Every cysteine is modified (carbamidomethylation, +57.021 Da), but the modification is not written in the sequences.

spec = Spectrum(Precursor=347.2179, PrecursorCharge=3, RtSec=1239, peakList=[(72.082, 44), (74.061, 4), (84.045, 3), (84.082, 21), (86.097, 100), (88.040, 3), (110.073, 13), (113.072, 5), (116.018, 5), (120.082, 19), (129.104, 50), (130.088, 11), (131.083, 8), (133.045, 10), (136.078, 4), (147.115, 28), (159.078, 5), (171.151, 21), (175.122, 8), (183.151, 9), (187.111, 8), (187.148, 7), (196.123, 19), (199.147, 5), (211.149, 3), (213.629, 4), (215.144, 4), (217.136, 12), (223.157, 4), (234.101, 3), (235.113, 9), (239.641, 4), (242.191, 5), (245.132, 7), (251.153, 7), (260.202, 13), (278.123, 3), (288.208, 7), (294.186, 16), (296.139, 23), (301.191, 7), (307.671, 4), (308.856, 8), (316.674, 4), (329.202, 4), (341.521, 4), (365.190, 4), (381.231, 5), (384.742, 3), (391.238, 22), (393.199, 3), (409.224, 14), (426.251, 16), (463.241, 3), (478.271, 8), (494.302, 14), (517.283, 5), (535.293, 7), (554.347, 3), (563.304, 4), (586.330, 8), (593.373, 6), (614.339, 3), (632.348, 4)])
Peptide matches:
#1 GTLTLKPPGR	low
Annotation: 74.061 [imm. T], 84.082 [imm. K-NH3], 86.097 [imm. L/I], 131.083 [a2], 159.078 [b2], 175.122 [y1], 213.629 [y4²⁺], 329.202 [y3], 384.742 [y7²⁺], 409.224 [y4-NH3], 426.251 [y4], 554.347 [y5]

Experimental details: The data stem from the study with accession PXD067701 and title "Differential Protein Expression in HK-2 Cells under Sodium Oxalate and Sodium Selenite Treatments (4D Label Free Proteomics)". The sample derives from Homo sapiens. Sample conditions: strain: HK-2; material: cells; treatment: sodium oxalate. Peptides were generated by digestion with trypsin. The peptide ions were fragmented by HCD; the mass spectrometer was Q Exactive.